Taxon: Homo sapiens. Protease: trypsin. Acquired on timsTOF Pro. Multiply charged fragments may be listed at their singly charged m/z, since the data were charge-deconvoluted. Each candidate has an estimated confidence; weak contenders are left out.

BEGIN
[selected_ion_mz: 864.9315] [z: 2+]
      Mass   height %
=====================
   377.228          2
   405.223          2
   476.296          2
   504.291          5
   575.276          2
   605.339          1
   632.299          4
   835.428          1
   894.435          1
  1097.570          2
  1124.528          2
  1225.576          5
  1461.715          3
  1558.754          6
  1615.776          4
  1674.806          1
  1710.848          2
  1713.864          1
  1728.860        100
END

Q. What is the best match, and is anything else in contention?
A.
1. LGPHVTTEYVGPSSER: 99%

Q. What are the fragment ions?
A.
377.23 a4
405.22 b4
476.30 a5
504.29 b5
575.28 y5
605.34 b6
632.30 y6
835.43 b8
894.44 y8
1097.57 b10
1124.53 y10
1225.58 y11
1461.72 y13
1558.75 y14
1615.78 y15
1728.86 precursor

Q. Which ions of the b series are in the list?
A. b4, b5, b6, b8 and b10.